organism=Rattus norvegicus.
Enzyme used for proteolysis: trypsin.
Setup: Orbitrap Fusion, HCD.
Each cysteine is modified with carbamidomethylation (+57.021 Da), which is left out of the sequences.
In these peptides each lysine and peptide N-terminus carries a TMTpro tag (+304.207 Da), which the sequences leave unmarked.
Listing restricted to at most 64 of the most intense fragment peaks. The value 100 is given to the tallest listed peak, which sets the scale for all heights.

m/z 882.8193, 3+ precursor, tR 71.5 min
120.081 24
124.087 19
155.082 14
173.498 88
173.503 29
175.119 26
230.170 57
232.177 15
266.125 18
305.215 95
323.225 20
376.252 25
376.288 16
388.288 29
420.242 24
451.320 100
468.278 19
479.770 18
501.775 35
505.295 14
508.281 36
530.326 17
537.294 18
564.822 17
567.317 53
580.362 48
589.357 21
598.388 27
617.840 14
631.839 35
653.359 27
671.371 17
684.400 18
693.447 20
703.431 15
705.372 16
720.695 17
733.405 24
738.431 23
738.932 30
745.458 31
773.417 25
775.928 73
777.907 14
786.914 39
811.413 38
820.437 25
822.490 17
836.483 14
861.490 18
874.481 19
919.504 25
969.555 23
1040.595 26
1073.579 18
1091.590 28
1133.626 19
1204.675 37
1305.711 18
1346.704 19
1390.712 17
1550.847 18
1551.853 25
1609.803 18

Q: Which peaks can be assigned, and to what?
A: 120.08 is imm(F); 305.22 is cleaved tag; 376.25 is b1; 451.32 is y1; 505.30 is b2; 580.36 is y2; 653.36 is y8^2+; 671.37 is b10^2+; 693.45 is y3; 733.41 is b4; 820.44 is b5; 822.49 is y4; 919.50 is b6; 969.56 is y5; 1040.60 is y6; 1073.58 is b8-18; 1091.59 is b8; 1204.68 is b9; 1305.71 is y8

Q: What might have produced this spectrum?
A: AELDSVTALHHQAFEIEK
Confidence in the match: very strong
Also possible: none in contention

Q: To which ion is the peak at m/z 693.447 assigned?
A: m/z 693.447 is identified as y3, representing the last 3 residues (IEK), charge 1+.

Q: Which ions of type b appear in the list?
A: b1, b2, b4, b5, b6, b8, b9 and b10.

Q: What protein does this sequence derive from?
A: RB1-inducible coiled-coil protein 1 (Rb1cc1, D3ZHK4), residues 1149 to 1166.